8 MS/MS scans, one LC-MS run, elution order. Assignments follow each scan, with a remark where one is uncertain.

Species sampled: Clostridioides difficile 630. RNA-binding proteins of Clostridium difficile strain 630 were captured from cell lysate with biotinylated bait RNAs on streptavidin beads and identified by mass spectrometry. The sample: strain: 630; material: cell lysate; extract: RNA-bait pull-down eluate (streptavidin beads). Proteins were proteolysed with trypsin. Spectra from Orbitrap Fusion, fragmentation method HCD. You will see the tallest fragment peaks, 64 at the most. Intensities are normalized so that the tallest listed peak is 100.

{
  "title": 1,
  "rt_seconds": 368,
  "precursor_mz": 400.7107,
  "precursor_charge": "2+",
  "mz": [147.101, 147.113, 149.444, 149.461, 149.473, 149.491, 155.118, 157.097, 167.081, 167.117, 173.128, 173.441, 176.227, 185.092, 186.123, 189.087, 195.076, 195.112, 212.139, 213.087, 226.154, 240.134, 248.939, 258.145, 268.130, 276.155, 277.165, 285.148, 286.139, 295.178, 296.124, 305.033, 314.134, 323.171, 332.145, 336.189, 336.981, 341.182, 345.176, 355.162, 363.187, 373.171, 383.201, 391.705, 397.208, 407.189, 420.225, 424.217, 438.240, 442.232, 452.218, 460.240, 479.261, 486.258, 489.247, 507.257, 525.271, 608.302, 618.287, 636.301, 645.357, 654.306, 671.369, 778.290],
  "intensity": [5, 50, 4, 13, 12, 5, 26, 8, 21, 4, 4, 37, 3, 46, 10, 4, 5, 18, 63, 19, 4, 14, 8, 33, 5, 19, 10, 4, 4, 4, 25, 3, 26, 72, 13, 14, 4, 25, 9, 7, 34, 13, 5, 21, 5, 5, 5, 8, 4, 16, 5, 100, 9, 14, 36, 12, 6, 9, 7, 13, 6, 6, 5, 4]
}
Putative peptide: (+26.02)-EGKPSEK (tentative)
Precursor neutral mass: 799.407 Da
Ion assignments:
m/z 147.113: y1
m/z 185.092: a2
m/z 186.123: internal-GK
m/z 195.076: b2-H2O
m/z 213.087: b2
m/z 226.154: internal-KP
m/z 258.145: y2-H2O
m/z 276.155: y2
m/z 296.124: internal-PSE-H2O
m/z 314.134: internal-PSE
m/z 323.171: b3-H2O
m/z 341.182: b3
m/z 345.176: y3-H2O
m/z 363.187: y3
m/z 391.705: parent-H2O++
m/z 420.225: b4-H2O
m/z 442.232: y4-H2O
m/z 460.240: y4
m/z 507.257: b5-H2O
m/z 525.271: b5
m/z 636.301: b6-H2O
m/z 645.357: y6
m/z 654.306: b6

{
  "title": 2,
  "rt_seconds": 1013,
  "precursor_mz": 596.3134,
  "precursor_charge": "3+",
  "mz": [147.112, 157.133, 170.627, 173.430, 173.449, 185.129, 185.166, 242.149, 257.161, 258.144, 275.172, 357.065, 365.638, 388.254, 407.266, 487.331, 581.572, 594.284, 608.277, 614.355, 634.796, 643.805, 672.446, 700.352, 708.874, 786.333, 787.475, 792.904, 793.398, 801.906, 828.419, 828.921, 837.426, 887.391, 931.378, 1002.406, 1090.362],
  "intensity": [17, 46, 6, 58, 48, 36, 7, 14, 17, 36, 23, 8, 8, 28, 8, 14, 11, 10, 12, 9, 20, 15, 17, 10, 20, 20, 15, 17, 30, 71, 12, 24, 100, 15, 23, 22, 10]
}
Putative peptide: IAGENREETN(+0.98)GKVIQK (fairly confident)
Molecular formula: C74H127N23O28 | Intensity explained: 64% | Cleavages seen: 10 of 15 | Precursor neutral mass: 1785.918 Da
Ion assignments:
m/z 147.112: y1
m/z 157.133: a2
m/z 185.129: b2
m/z 242.149: b3
m/z 257.161: y2-H2O
m/z 258.144: y2-NH3
m/z 275.172: y2
m/z 388.254: y3
m/z 487.331: y4
m/z 672.446: y6
m/z 700.352: b13++
m/z 708.874: y12++
m/z 787.475: y7
m/z 792.904: y14-H2O++
m/z 793.398: y14-NH3++
m/z 801.906: y14++
m/z 828.419: y15-H2O++
m/z 828.921: y15-NH3++
m/z 837.426: y15++

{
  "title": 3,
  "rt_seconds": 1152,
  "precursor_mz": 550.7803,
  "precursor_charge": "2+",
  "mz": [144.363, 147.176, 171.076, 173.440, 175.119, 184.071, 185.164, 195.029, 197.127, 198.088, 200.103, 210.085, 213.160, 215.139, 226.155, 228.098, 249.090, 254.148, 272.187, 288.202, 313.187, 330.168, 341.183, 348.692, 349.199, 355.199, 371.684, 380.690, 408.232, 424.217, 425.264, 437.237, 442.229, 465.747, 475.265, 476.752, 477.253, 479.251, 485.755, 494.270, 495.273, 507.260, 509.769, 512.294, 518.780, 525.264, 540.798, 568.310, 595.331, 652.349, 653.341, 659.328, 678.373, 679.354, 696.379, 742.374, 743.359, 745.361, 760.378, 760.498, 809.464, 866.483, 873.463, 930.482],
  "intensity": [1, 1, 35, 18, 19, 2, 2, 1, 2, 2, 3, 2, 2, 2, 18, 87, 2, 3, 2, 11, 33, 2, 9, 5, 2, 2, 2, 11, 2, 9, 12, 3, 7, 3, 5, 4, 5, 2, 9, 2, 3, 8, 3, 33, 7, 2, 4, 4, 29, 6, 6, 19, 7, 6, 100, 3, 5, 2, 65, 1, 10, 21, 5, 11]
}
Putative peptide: (+26.02)-SGGITM(+15.99)SHLR (leaning)
Precursor neutral mass: 1099.546 Da
Ion assignments:
m/z 171.076: b2
m/z 175.119: y1
m/z 197.127: internal-IT-H2O
m/z 200.103: a3
m/z 210.085: b3-H2O
m/z 215.139: internal-IT
m/z 228.098: b3
m/z 249.090: internal-TM(+15.99)
m/z 288.202: y2
m/z 313.187: a4
m/z 330.168: y5++
m/z 341.183: b4
m/z 348.692: y6-CH4SO++
m/z 371.684: y6-H2O++
m/z 380.690: y6++
m/z 408.232: y3-NH3
m/z 424.217: b5-H2O
m/z 425.264: y3
m/z 437.237: y7++
m/z 442.229: b5
m/z 465.747: y8++
m/z 495.273: y4-NH3
m/z 512.294: y4
m/z 518.780: parent-CH4SO++
m/z 525.264: b6-CH4SO
m/z 595.331: y5-CH4SO
m/z 659.328: y5
m/z 696.379: y6-CH4SO
m/z 742.374: y6-H2O
m/z 743.359: y6-NH3
m/z 760.378: y6
m/z 809.464: y7-CH4SO
m/z 866.483: y8-CH4SO
m/z 873.463: y7
m/z 930.482: y8

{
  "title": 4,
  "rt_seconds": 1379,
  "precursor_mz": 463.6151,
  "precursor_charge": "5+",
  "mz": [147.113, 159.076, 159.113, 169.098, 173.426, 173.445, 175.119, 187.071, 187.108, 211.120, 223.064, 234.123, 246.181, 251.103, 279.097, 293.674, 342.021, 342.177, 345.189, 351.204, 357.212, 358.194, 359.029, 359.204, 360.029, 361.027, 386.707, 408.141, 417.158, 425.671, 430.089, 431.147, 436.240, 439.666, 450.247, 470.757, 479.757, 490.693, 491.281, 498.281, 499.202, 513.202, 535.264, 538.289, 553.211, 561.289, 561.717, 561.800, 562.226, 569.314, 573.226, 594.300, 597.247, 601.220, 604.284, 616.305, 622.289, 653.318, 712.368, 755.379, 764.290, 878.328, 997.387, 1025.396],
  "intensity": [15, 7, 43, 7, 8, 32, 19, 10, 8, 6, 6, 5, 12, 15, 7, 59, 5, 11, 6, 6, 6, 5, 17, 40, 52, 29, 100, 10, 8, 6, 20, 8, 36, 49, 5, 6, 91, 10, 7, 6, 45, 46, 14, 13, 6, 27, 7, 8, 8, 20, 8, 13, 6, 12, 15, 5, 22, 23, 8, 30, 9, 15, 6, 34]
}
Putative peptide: YM(+31.99)HHYNFPAYSVGEARPSR (fairly confident)
Molecular formula: C103H144N30O30S | Intensity explained: 60% | Cleavages seen: 12 of 18 | Precursor neutral mass: 2313.039 Da
Ion assignments:
m/z 159.076: internal-GE-CO
m/z 159.113: internal-SV-CO
m/z 169.098: internal-PA
m/z 175.119: y1
m/z 187.071: internal-GE
m/z 187.108: internal-SV
m/z 251.103: internal-YS
m/z 293.674: y5++
m/z 342.177: y3-NH3
m/z 358.194: y6++
m/z 359.204: y3
m/z 386.707: y7++
m/z 436.240: y8++
m/z 439.666: b6++
m/z 470.757: y9-H2O++
m/z 479.757: y9++
m/z 498.281: y4-NH3
m/z 513.202: b7++
m/z 553.211: b8-NH3++
m/z 561.289: y10++
m/z 569.314: y5-NH3
m/z 573.226: a4
m/z 597.247: b9++
m/z 601.220: b4
m/z 755.379: y7-NH3
m/z 764.290: b5
m/z 878.328: b6
m/z 1025.396: b7

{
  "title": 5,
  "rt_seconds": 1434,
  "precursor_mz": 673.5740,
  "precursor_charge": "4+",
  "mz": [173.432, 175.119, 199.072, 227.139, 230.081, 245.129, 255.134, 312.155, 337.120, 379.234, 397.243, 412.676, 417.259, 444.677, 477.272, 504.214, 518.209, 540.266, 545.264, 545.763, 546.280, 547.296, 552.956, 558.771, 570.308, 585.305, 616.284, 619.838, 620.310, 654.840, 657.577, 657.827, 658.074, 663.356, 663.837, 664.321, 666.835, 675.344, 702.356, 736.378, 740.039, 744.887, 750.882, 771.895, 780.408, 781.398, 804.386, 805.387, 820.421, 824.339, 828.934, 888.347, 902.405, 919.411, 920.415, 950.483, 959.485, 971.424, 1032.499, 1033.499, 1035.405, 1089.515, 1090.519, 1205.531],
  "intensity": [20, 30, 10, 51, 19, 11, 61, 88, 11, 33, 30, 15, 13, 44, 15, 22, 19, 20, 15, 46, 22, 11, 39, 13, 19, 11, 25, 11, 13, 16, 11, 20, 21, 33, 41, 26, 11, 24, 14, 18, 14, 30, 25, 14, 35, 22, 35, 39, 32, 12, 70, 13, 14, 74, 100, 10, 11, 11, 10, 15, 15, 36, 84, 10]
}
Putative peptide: (+26.02)-YM(+15.99)HHYNFPAYSVGEARPSRGPGR (leaning)
Precursor neutral mass: 2690.267 Da
Ion assignments:
m/z 175.119: y1
m/z 337.120: b2
m/z 444.677: b6++
m/z 477.272: y9++
m/z 518.209: b7++
m/z 552.956: y16+++
m/z 570.308: y11++
m/z 619.838: y12++
m/z 654.840: y13-NH3++
m/z 663.356: y13++
m/z 736.378: y14-NH3++
m/z 740.039: y20+++
m/z 744.887: y14++
m/z 771.895: y15-NH3++
m/z 780.408: y15++
m/z 820.421: y16-NH3++
m/z 828.934: y16++
m/z 888.347: b6
m/z 950.483: y18-H2O++
m/z 959.485: y18++
m/z 1032.499: y19-NH3++
m/z 1035.405: b7

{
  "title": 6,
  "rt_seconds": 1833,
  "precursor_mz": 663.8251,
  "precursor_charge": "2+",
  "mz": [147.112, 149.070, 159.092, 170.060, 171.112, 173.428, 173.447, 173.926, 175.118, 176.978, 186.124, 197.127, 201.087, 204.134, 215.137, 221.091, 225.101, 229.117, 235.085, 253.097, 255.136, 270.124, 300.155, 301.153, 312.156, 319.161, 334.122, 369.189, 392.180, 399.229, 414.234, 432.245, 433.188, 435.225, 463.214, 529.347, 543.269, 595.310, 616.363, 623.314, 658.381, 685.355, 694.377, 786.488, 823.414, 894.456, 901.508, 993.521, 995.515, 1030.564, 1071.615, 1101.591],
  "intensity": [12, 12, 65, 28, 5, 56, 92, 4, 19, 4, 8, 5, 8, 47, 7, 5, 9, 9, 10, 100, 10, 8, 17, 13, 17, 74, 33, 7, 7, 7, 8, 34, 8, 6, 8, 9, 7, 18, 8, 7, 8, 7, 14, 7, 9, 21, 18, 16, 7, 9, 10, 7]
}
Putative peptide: WM(+15.99)VAEVYLN(+0.98)GK (fairly confident); alternatively W(+15.99)MVAEVYLN(+0.98)GK (doubtful)
The peaks do not settle the modification site.
Molecular formula: C61H91N13O18S | Intensity explained: 44% | Cleavages seen: 9 of 10 | Precursor neutral mass: 1325.636 Da
Ion assignments under the best match:
m/z 147.112: y1
m/z 159.092: immonium W
m/z 186.124: y2-H2O
m/z 204.134: y2
m/z 270.124: b2-CH4SO
m/z 300.155: internal-VAE
m/z 301.153: y3-H2O
m/z 319.161: y3
m/z 334.122: b2
m/z 369.189: b3-CH4SO
m/z 392.180: internal-EVY
m/z 414.234: y4-H2O
m/z 432.245: y4
m/z 433.188: b3
m/z 595.310: y5
m/z 694.377: y6
m/z 823.414: y7
m/z 894.456: y8
m/z 993.521: y9

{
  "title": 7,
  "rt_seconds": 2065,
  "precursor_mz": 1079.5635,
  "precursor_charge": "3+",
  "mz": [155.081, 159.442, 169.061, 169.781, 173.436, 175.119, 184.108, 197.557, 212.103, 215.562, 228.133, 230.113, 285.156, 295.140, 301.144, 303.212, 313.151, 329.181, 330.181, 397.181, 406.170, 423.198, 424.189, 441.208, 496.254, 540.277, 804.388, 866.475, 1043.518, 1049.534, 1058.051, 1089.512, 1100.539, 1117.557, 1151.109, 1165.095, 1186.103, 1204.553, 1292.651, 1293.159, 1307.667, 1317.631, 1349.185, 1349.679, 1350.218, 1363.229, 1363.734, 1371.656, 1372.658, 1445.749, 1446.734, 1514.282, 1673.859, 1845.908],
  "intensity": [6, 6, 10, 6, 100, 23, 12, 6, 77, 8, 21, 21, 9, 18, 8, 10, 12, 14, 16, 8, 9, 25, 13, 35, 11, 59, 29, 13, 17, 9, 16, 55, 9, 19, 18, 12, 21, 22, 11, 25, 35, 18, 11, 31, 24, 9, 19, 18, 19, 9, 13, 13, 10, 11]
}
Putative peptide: (+26.02)-GQTQVLNVATLGALGDVQKLDGLDEEENKR (tentative)
Precursor neutral mass: 3235.669 Da
Ion assignments:
m/z 175.119: y1
m/z 184.108: a2
m/z 212.103: b2
m/z 228.133: internal-QV
m/z 230.113: internal-QT
m/z 285.156: a3
m/z 295.140: b3-H2O
m/z 303.212: y2
m/z 313.151: b3
m/z 329.181: internal-TQV
m/z 423.198: b4-H2O
m/z 424.189: b4-NH3
m/z 441.208: b4
m/z 540.277: b5
m/z 804.388: y6
m/z 866.475: b8
m/z 1043.518: y19++
m/z 1089.512: y9
m/z 1151.109: b23-NH3++
m/z 1186.103: y22++
m/z 1204.553: y10
m/z 1292.651: y24++
m/z 1293.159: y24++ isotope
m/z 1317.631: y11
m/z 1349.185: y25++
m/z 1349.679: y25++ isotope
m/z 1445.749: y12

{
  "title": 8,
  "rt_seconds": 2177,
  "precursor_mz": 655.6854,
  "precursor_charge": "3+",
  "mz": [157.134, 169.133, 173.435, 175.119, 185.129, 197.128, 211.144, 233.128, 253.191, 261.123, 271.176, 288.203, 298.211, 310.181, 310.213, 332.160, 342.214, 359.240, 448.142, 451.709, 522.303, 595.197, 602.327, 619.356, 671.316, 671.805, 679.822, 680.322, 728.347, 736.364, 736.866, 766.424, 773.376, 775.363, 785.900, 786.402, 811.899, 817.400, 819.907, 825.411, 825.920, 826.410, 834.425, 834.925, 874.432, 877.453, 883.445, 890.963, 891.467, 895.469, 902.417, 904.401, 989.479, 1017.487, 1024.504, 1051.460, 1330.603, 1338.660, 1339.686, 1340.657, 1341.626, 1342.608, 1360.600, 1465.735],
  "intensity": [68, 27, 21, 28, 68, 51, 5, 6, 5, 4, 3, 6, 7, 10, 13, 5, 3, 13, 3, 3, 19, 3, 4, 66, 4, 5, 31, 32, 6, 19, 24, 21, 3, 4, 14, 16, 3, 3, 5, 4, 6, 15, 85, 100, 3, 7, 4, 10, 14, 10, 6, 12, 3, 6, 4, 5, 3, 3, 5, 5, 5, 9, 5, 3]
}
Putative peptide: ALLPVIPSQEEFPYAIR with a sodium ion in place of a proton (+21.982 Da); the site is not settled (fairly confident)
Precursor neutral mass: 1964.034 Da
Ion assignments:
m/z 157.134: a2
m/z 169.133: internal-PV-CO
m/z 175.119: y1
m/z 185.129: b2
m/z 197.128: internal-PV
m/z 211.144: internal-LP
m/z 233.128: internal-PY-CO
m/z 261.123: internal-PY
m/z 271.176: y2-NH3
m/z 288.203: y2
m/z 298.211: b3
m/z 310.181: y5++
m/z 310.213: internal-LPV
m/z 332.160: internal-PYA
m/z 342.214: y3-NH3
m/z 359.240: y3
m/z 522.303: y4
m/z 602.327: y5-NH3
m/z 619.356: y5
m/z 679.822: y11++
m/z 680.322: y11++ isotope
m/z 736.364: y12++
m/z 736.866: y12++ isotope
m/z 766.424: y6
m/z 785.900: y13++
m/z 786.402: y13++ isotope
m/z 825.411: y14-H2O++
m/z 825.920: y14-H2O++ isotope
m/z 834.425: y14++
m/z 834.925: y14++ isotope
m/z 877.453: y7-H2O
m/z 890.963: y15++
m/z 891.467: y15++ isotope
m/z 895.469: y7